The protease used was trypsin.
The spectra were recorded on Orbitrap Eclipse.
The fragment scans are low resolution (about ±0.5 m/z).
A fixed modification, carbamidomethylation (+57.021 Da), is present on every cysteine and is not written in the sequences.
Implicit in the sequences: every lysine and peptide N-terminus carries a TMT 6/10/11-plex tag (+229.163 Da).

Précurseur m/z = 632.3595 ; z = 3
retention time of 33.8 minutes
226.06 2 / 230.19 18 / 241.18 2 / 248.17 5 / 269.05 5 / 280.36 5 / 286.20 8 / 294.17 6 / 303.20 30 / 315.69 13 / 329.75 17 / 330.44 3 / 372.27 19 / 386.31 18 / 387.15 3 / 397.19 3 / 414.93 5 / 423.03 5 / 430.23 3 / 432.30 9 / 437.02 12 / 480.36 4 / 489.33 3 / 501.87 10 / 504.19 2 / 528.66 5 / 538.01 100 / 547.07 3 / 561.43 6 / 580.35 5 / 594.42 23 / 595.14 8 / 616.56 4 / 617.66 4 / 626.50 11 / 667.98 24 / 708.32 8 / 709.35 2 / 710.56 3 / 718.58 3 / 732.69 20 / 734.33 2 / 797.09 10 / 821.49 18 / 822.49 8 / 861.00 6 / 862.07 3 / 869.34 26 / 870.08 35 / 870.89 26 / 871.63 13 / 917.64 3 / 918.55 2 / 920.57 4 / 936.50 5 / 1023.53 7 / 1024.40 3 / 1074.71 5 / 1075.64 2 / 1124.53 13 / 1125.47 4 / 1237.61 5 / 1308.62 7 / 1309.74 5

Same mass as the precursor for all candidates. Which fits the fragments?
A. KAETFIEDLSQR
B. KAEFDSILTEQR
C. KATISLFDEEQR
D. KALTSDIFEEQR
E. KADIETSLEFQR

Select D (KALTSDIFEEQR).

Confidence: secure, 99%
Labelled peaks: 286.20 (y2-NH3); 303.20 (y2); 329.75 (b2++); 386.31 (b3++); 432.30 (y3); 437.02 (b4++); 480.36 (b5++); 538.01 (b6++); 594.42 (b7++); 626.50 (precursor-H2O+++); 667.98 (b8++); 708.32 (y5); 709.35 (y5 13C); 732.69 (b9++); 797.09 (b10++); 821.49 (y6); 822.49 (y6 13C); 861.00 (b11++); 936.50 (y7); 1023.53 (y8); 1024.40 (y8 13C); 1074.71 (b6); 1075.64 (b6 13C); 1124.53 (y9); 1125.47 (y9 13C); 1237.61 (y10); 1308.62 (y11); 1309.74 (y11 13C)